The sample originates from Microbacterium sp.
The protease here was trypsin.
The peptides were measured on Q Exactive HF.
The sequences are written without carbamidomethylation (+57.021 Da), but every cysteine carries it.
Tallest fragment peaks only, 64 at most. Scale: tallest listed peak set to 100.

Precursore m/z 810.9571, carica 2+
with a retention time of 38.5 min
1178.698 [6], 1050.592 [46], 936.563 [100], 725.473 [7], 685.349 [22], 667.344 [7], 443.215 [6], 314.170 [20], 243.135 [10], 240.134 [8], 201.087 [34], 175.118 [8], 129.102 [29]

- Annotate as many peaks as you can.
  y1 +R at 175.118 | y7 at 725.473 | y9 +PN at 936.563 | y10 +N at 1050.592 | y11 +K at 1178.698 | b2 +AE at 201.087 | b3 +L at 314.170 | b4 +E at 443.215 | b6 +KN at 685.349 | b6-H2O at 667.344 | internal EL at 243.135

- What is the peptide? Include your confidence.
  AELEKNPNPAVALVR
Match probability: 0.99

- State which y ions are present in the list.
  y1, y7, y9, y10 and y11.

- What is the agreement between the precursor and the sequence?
  The error is +0.1 ppm, given a calculated m/z of 810.9570.